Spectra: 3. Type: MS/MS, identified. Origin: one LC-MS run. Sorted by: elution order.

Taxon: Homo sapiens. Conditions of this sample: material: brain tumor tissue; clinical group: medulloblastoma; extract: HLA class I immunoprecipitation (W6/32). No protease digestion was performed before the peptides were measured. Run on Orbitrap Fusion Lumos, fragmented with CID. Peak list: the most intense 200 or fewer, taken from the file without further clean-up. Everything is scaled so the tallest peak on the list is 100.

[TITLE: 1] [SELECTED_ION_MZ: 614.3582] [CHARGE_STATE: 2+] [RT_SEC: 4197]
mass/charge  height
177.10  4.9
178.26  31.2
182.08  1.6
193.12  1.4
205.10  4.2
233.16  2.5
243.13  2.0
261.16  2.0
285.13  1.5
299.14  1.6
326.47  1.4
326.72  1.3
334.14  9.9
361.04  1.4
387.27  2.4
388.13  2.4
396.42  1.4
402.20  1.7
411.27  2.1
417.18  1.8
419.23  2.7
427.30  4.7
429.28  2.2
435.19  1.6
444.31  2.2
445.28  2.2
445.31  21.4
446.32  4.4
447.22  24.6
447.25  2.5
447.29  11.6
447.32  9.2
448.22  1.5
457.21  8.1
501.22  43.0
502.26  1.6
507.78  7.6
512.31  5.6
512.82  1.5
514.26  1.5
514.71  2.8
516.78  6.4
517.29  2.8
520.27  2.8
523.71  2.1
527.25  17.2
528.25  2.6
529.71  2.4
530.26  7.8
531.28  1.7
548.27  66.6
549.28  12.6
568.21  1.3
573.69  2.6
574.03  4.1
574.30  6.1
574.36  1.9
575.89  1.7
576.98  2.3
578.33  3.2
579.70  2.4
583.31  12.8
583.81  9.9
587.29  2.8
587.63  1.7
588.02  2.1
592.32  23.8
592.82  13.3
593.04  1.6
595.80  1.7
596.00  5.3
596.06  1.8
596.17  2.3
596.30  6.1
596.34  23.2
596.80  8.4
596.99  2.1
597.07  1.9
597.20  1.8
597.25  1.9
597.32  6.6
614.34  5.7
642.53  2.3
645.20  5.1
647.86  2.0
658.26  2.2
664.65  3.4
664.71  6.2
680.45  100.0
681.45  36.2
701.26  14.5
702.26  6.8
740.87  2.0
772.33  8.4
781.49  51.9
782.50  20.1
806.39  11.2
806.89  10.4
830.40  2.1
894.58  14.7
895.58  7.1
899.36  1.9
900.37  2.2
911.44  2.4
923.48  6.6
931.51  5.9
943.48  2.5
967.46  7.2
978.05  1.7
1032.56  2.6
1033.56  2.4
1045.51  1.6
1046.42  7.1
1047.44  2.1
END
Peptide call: GFEITPPVVLR, probability 99%
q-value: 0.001
Taxon: Homo sapiens
Explained peaks: a2+ (177.10), b2+ (205.10), b3+ (334.14), y3+ (387.27), a4+ (419.23), b4+ (447.22), y9++ (512.31), y9++ iso1 (512.82), a5+ (520.27), b5-H2O+ (530.26), b5+ (548.27), b5+ iso1 (549.28), y6+ (680.45), y6+ iso1 (681.45), y7+ (781.49), y7+ iso1 (782.50), y8+ (894.58), y8+ iso1 (895.58)

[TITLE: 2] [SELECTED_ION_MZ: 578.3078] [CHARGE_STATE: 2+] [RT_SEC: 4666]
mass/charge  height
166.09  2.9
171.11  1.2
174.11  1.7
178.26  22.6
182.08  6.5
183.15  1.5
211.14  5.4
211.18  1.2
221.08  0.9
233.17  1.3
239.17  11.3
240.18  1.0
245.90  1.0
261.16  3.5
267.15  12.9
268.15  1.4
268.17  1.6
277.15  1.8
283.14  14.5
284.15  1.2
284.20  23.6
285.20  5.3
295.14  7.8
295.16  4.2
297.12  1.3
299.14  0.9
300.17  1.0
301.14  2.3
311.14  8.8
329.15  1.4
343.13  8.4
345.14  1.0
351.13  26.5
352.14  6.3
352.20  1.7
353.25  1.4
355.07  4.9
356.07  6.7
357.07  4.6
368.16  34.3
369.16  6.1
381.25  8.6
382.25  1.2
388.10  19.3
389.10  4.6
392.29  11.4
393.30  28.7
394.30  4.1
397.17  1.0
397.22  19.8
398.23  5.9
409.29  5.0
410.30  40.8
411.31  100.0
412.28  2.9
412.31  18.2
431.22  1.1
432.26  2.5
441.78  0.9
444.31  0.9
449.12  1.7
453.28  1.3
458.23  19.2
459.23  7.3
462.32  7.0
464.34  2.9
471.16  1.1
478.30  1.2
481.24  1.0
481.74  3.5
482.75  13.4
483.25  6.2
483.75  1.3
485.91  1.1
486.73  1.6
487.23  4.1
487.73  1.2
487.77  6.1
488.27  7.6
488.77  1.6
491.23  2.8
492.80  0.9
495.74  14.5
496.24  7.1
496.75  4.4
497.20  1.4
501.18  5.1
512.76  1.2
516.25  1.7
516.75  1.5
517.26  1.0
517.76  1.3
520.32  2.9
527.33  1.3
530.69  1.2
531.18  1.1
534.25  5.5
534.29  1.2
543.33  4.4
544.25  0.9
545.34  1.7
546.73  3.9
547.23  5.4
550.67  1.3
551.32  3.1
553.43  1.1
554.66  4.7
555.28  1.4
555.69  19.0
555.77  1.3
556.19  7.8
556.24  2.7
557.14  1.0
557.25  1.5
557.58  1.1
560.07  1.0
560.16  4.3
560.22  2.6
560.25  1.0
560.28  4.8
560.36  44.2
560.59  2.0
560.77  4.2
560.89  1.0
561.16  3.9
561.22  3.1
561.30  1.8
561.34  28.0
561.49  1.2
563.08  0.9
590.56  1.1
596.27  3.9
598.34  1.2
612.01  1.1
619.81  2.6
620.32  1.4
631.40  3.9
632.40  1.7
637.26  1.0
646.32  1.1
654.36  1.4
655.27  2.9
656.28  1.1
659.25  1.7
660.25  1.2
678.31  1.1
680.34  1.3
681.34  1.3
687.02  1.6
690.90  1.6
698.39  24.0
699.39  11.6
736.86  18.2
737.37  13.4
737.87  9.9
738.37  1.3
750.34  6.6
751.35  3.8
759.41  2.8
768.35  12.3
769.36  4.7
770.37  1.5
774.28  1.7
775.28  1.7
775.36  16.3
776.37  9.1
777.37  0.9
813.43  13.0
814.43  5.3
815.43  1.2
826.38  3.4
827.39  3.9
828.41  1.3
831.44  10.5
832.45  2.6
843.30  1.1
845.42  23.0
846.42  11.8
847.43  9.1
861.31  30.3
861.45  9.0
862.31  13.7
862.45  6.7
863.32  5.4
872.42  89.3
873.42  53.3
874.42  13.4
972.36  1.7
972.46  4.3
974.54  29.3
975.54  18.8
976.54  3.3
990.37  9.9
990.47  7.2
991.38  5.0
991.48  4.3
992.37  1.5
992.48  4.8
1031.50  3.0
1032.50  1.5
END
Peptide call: VALPPGYYLY, probability 99%
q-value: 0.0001
Taxon: Homo sapiens
Explained peaks: b2+ (171.11), y1+ (182.08), y2-H2O+ (277.15), b3+ (284.20), b3+ iso1 (285.20), y2+ (295.16), a4+ (353.25), b4+ (381.25), b4+ iso1 (382.25), y3+ (458.23), y3+ iso1 (459.23), b5+ (478.30), y5+ (678.31), b7+ (698.39), b7+ iso1 (699.39), y6+ (775.36), y6+ iso1 (776.37), y6+ iso2 (777.37), b8+ (861.45), b8+ iso1 (862.45), y7+ (872.42), y7+ iso1 (873.42), y7+ iso2 (874.42), b9+ (974.54), b9+ iso1 (975.54), b9+ iso2 (976.54)

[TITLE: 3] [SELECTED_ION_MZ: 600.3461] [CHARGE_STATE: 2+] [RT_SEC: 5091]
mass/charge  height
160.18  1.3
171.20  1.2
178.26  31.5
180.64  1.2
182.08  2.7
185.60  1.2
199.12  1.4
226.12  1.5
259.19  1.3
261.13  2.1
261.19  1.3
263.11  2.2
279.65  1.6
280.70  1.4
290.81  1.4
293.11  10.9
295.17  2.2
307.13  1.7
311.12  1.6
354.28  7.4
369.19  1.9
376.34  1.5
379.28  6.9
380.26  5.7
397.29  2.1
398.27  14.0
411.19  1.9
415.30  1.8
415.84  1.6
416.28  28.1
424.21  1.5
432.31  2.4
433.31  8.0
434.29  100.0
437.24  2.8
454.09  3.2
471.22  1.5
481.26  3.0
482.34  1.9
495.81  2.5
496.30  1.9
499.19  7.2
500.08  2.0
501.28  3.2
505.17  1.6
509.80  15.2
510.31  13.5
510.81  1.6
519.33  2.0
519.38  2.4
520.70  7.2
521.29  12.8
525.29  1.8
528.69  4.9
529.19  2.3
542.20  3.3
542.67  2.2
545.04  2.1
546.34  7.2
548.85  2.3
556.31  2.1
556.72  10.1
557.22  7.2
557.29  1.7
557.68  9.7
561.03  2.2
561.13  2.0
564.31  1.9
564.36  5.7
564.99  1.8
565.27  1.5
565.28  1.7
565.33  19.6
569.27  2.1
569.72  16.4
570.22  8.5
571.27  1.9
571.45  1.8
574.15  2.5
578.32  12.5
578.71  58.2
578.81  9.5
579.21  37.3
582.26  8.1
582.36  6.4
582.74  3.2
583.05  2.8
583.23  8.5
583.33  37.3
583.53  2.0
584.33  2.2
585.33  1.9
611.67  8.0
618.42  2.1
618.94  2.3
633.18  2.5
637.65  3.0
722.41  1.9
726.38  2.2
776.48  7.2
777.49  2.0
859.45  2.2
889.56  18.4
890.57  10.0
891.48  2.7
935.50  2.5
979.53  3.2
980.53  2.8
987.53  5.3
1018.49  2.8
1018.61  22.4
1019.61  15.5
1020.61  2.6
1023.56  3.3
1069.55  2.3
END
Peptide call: LVLRFFLEY, probability 90%
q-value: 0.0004
Taxon: Homo sapiens
Explained peaks: y1+ (182.08), y2-H2O+ (293.11), y2+ (311.12), y3+ (424.21), b4+ (482.34), b8++ (509.80), b8++ iso1 (510.31), b8++ iso2 (510.81), y4+ (571.27), b6+ (776.48), b6+ iso1 (777.49), b7+ (889.56), b7+ iso1 (890.57), y7+ (987.53), b8+ (1018.61), b8+ iso1 (1019.61), b8+ iso2 (1020.61)